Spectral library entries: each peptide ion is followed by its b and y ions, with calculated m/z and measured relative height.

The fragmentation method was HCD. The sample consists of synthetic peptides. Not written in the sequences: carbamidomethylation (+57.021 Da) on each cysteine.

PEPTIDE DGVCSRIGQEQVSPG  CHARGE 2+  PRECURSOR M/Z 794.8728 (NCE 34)
[173.092:100.0] y2
[260.124:34.9] y3
[272.124:7.4] b3
[551.751:3.7] b10(2+)
[615.780:5.0] b11(2+)
[675.288:14.5] b6
[788.372:5.0] b7
[973.452:11.8] b9
[1102.495:16.7] b10
[1230.553:16.6] b11
[1329.622:10.6] b12
[1416.654:10.4] b13
[1416.690:10.4] y13

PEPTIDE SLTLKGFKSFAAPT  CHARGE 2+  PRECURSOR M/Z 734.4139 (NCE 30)
[120.066:0.5] y1
[201.123:9.7] b2
[217.118:100.0] y2
[288.155:9.2] y3
[302.171:13.9] b3
[359.193:0.3] y4
[415.255:2.2] b4
[481.787:0.3] b9(2+)
[527.290:1.0] y10(2+)
[543.350:1.1] b5
[555.321:0.3] b10(2+)
[583.832:0.7] y11(2+)
[590.840:0.6] b11(2+)
[593.293:0.3] y6
[600.372:2.3] b6
[626.358:2.0] b12(2+)
[634.356:1.8] y12(2+)
[674.885:1.8] b13(2+)
[690.898:0.1] y13(2+)
[721.388:0.9] y7
[747.440:3.8] b7
[868.456:0.5] y8
[875.535:1.4] b8
[925.478:4.1] y9
[962.567:0.9] b9
[1053.573:2.9] y10
[1109.635:1.2] b10
[1166.657:0.9] y11
[1180.672:4.3] b11
[1251.710:19.7] b12
[1267.704:0.7] y12

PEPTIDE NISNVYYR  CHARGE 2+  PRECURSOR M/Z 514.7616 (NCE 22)
[175.119:1.4] y1
[228.134:27.0] b2
[315.166:2.3] b3
[338.182:2.6] y2
[401.198:0.5] y6(2+)
[429.209:0.8] b4
[457.740:2.6] y7(2+)
[501.246:9.7] y3
[528.278:3.1] b5
[600.314:4.2] y4
[691.341:0.6] b6
[714.357:9.6] y5
[801.389:100.0] y6
[914.473:0.9] y7

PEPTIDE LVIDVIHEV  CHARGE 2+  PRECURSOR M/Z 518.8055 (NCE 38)
[118.086:9.4] y1
[213.160:39.8] b2
[247.129:2.4] y2
[384.188:100.0] y3
[441.271:4.7] b4
[497.272:12.9] y4
[596.340:9.8] y5
[711.367:20.3] y6
[824.451:20.0] y7
[923.520:2.6] y8

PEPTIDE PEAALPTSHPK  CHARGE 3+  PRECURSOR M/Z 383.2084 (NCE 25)
[147.113:5.7] y1
[227.103:19.1] b2
[234.632:1.7] y4(2+)
[244.166:33.0] y2
[298.140:29.1] b3
[333.682:73.4] y6(2+)
[369.177:100.0] b4
[381.224:8.6] y3
[390.224:1.4] y7(2+)
[468.257:24.7] y4
[482.261:40.6] b5
[501.256:2.0] b10(2+)
[525.783:4.3] y10(2+)
[569.304:41.9] y5
[666.357:46.1] y6
[767.393:1.2] b8